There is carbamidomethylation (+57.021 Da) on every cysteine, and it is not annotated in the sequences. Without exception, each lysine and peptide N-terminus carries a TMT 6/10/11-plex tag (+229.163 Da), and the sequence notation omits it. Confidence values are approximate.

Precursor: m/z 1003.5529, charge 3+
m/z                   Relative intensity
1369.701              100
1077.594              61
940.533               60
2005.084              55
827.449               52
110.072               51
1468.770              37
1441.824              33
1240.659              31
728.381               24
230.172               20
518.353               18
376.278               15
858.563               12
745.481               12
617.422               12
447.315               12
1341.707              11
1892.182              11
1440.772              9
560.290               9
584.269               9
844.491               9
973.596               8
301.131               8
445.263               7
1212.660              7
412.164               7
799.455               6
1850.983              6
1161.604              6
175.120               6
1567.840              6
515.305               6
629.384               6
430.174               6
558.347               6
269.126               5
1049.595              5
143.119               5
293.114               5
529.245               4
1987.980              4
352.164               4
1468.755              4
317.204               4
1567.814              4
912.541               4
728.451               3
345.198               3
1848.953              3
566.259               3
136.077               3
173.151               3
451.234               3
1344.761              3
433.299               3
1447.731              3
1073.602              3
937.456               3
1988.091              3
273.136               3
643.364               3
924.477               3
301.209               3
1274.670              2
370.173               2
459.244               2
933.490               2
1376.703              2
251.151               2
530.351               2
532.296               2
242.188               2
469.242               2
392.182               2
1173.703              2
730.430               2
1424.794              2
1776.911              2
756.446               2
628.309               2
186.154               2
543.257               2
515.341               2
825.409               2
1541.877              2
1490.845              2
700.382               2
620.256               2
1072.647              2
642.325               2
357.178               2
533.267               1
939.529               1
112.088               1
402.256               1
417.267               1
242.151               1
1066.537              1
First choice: DNTPAVIHYEVVPGNTVDIQVAAK
Assignment confidence: very high
Modifications: only the fixed ones
Precursor error: -0.5 ppm
Bonds covered: 19 of 23
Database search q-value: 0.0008
Neutral mass: 3007.637 Da
Assigned peaks: 376.28 y1, 447.32 y2, 518.35 y3, 617.42 y4, 745.48 y5, 858.56 y6, 973.60 y7, 1173.70 y9, 1441.82 y12, 345.20 b1, 459.24 b2, 560.29 b3, 728.38 b5, 827.45 b6, 940.53 b7, 1077.59 b8, 1240.66 b9, 1369.70 b10, 1468.77 b11, 1567.84 b12, 728.45 y5-17, 1424.79 y12-17, 317.20 a1, 532.30 a3, 700.38 a5, 799.46 a6, 912.54 a7, 1049.60 a8, 1212.66 a9, 1341.71 a10, 1440.77 a11, 242.15 int IQ, 251.15 int IH, 269.13 int PGN, 273.14 int HY-28, 293.11 int YE, 301.13 int HY, 357.18 int DIQ, 370.17 int PGNT, 392.18 int YEV, 412.16 int HYE-18, 430.17 int HYE, 469.24 int PGNTV, 529.25 int HYEV, 543.26 int IHYE, 584.27 int PGNTVD, 110.07 immonium H, 136.08 immonium Y, 230.17 tag ion

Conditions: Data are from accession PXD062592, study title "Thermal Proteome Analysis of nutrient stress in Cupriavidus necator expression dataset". Species of origin: Cupriavidus necator H16. Cleaved with trypsin. Spectra from Q Exactive. Fragment peaks have been charge-reduced to 1+ wherever their charge could be determined.